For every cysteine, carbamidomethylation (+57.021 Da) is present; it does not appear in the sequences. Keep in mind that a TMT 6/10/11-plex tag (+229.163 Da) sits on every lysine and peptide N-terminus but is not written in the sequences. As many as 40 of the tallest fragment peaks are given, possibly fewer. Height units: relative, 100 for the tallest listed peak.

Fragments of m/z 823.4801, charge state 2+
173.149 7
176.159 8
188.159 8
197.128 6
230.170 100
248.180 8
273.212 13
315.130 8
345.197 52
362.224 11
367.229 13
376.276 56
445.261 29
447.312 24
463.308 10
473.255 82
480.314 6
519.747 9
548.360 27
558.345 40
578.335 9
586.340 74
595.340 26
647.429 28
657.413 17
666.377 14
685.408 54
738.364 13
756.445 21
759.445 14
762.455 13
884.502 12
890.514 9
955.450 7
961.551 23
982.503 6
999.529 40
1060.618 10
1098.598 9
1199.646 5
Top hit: DQLVAQDVTAK
Certainty: firm, 99%
Formula: C66[13C]8H126N16[15N]2O23 | Calculated monoisotopic mass: 1644.9452 Da | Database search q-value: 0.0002 | Order taken from the database: none
Explained peaks:
173.149 7 ?
176.159 8 ?
188.159 8 ?
197.128 6 ?
230.170 100 intact tag
248.180 8 ?
273.212 13 ?
315.130 8 internal-AQD
345.197 52 b(1)
362.224 11 ?
367.229 13 ?
376.276 56 y(1)
445.261 29 a(2)
447.312 24 y(2)
463.308 10 ?
473.255 82 b(2)
480.314 6 ?
519.747 9 ?
548.360 27 y(3)
558.345 40 a(3)
578.335 9 ?
586.340 74 b(3)
595.340 26 ?
647.429 28 y(4)
657.413 17 a(4)
666.377 14 ?
685.408 54 b(4)
738.364 13 ?
756.445 21 b(5)
759.445 14 ?
762.455 13 y(5)
884.502 12 b(6)
890.514 9 y(6)
955.450 7 ?
961.551 23 y(7)
982.503 6 b(7)-NH3
999.529 40 b(7)
1060.618 10 y(8)
1098.598 9 b(8)
1199.646 5 b(9)
Further peaks fit a co-eluting peptide: HLDACETM[Oxidation]GNATAICSDK, charge 3, m/z 823.39; its peaks: b(2) 480.314, y(3) 578.335, b(3) 595.340, b(4) 666.377, y(4) 738.364, b(6) 955.450

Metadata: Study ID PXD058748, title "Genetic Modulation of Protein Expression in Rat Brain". Species sampled: Rattus norvegicus. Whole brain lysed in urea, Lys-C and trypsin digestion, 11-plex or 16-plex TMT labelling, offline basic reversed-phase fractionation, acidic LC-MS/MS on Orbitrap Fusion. Protease for the digest: trypsin. Spectra were acquired by HCD fragmentation; the instrument was Orbitrap Fusion.